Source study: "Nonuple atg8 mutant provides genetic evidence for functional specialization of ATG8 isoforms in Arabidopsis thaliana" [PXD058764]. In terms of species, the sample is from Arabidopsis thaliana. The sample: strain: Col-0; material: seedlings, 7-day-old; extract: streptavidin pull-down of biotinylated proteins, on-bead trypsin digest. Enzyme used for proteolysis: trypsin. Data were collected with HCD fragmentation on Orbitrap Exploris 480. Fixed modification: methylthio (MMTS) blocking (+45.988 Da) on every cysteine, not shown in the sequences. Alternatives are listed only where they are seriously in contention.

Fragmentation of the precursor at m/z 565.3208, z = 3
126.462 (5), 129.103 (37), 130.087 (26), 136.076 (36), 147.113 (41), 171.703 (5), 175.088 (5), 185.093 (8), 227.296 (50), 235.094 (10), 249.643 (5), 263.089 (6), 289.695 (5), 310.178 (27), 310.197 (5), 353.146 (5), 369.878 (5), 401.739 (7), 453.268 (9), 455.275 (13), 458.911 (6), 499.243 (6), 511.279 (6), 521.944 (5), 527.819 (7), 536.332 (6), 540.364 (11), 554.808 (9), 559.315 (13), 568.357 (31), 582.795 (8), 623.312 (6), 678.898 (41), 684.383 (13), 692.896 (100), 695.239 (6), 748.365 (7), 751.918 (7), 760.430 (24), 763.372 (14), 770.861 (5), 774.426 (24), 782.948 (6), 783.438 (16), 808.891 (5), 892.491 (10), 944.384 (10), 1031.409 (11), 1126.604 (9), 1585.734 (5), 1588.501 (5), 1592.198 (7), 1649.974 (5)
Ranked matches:
* RIQGIPHLRPSEYK: highly likely, 90%
PTMs: none
Molecular formula: C76H124N24O20
Calculated monoisotopic mass: 1692.9424 Da
Order not fixed by the main ion series: R1-G4, P6-H7, L8-R9, P10-E12
Peak assignments:
129.103,y1-H2O+
130.087,y1-NH3+
136.076,imm Y
147.113,y1+
185.093,PS internal
310.178,y2+
401.739,b7++
455.275,b4+
527.819,b9-NH3++
536.332,b9++
540.364,a5+
559.315,precursor-H2O+++
568.357,b5+
684.383,b12-NH3++
692.896,b12++
760.430,y13-H2O++
774.426,b13++
892.491,y7+
1126.604,y9+